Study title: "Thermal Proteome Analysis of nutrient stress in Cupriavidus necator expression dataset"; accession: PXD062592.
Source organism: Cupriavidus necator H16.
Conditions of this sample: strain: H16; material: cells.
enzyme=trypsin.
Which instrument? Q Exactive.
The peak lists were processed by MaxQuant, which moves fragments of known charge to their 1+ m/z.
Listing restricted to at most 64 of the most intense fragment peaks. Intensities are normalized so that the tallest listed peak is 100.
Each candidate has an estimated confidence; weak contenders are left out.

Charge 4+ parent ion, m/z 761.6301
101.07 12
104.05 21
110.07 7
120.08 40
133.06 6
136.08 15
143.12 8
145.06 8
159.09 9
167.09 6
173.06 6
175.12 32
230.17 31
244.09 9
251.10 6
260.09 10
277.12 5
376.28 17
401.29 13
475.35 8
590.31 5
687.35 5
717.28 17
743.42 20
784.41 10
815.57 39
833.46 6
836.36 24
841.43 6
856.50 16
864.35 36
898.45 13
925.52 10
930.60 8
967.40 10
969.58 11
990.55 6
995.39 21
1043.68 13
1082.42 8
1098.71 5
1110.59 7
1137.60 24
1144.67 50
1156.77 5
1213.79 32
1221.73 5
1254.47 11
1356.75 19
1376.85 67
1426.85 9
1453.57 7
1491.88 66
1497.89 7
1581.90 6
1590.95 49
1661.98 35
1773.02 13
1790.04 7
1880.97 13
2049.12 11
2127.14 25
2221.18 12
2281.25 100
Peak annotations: 175.12: y1 +R; 815.57: y5; 930.60: y6 +D; 1043.68: y7 +I; 1156.77: y8 +L; 1213.79: y9 +G; 1376.85: y10 +Y; 1491.88: y11 +D; 1590.95: y12 +V; 1661.98: y13 +A; 1790.04: y14 +Q; 2049.12: y17 +SGD; 717.28: b6; 864.35: b7 +F; 995.39: b8 +M; 1082.42: b9 +S; 1254.47: b11 +GD; 1453.57: b13 +QA; 1773.02: y14-NH3; 836.36: a7; 967.40: a8; 145.06: internal SG; 173.06: internal GD; 244.09: internal DQ; 260.09: internal SGD; 101.07: immonium Q; 104.05: immonium M; 120.08: immonium F; 136.08: immonium Y; 230.17: tag ion
Assignment: DTDRDNFMSGDQAVDYGLIDK[+229.1629]VLAR
ID confidence: 99%
Molecular formula: C127[13C]4H208N35[15N]O45S
Calculated mass: 3042.4920 Da
Mass error: -0.2 ppm
Cleavages seen: 15 of 24
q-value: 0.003